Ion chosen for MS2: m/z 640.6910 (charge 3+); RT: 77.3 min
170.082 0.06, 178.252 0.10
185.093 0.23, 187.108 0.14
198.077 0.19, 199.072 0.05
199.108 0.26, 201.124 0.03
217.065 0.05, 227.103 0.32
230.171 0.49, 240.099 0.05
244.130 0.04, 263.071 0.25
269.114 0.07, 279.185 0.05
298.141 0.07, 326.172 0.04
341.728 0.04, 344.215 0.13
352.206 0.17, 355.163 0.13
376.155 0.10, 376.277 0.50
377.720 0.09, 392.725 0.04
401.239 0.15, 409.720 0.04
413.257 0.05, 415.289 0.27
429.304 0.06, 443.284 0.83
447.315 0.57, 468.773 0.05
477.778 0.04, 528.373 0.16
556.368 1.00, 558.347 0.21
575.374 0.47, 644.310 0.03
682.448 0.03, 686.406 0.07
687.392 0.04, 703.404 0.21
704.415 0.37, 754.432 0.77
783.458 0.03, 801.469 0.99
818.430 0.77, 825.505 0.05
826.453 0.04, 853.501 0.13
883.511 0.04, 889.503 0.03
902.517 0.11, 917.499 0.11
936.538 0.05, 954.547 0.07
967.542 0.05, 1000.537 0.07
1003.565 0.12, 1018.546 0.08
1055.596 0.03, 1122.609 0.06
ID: (+229.16)-GGVIM(+15.99)DVTTPEQAK(+229.16) [confident]
Theoretical neutral mass: 1919.0440 Da
Precursor error: +3.8 ppm
Cleavages seen: 12 of 13
From protein: Pyridoxal 5'-phosphate synthase subunit PdxS (pdxS, B8FZR3)
Residues: 18-31
Residues whose order the peaks leave open: G1-G2
Assigned peaks:
170.082 0.06 "unknown", 178.252 0.10 "unknown"
185.093 0.23 "unknown", 187.108 0.14 "unknown"
198.077 0.19 "unknown", 199.072 0.05 "unknown"
199.108 0.26 "internal TP", 201.124 0.03 "internal VT"
217.065 0.05 "unknown", 227.103 0.32 "internal PE"
230.171 0.49 "cleaved tag", 240.099 0.05 "unknown"
244.130 0.04 "unknown", 263.071 0.25 "internal M(+15.99)D"
269.114 0.07 "unknown", 279.185 0.05 "unknown"
298.141 0.07 "unknown", 326.172 0.04 "unknown"
341.728 0.04 "unknown", 344.215 0.13 "b2"
352.206 0.17 "unknown", 355.163 0.13 "internal PEQ"
376.155 0.10 "internal IM(+15.99)D", 376.277 0.50 "y1"
377.720 0.09 "unknown", 392.725 0.04 "y5-17(2+)"
401.239 0.15 "y5(2+)", 409.720 0.04 "unknown"
413.257 0.05 "unknown", 415.289 0.27 "a3"
429.304 0.06 "y2-18", 443.284 0.83 "b3"
447.315 0.57 "y2", 468.773 0.05 "unknown"
477.778 0.04 "unknown", 528.373 0.16 "a4"
556.368 1.00 "b4", 558.347 0.21 "y3-17"
575.374 0.47 "y3", 644.310 0.03 "unknown"
682.448 0.03 "unknown", 686.406 0.07 "y4-18"
687.392 0.04 "y4-17", 703.404 0.21 "b5"
704.415 0.37 "y4", 754.432 0.77 "b6-64"
783.458 0.03 "y5-18", 801.469 0.99 "y5"
818.430 0.77 "b6", 825.505 0.05 "unknown"
826.453 0.04 "unknown", 853.501 0.13 "b7-64"
883.511 0.04 "unknown", 889.503 0.03 "a7"
902.517 0.11 "y6", 917.499 0.11 "b7"
936.538 0.05 "unknown", 954.547 0.07 "b8-64"
967.542 0.05 "unknown", 1000.537 0.07 "b8-18"
1003.565 0.12 "y7", 1018.546 0.08 "b8"
1055.596 0.03 "b9-64", 1122.609 0.06 "unknown"

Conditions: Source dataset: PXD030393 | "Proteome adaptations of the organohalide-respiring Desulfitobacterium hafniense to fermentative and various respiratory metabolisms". Sample source (organism): Desulfitobacterium hafniense DCB-2. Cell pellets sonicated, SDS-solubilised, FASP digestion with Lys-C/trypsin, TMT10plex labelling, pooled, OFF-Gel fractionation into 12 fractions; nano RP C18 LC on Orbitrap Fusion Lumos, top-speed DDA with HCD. Cleavage enzyme: trypsin. Fragmentation by HCD; spectra measured on Orbitrap Fusion Lumos.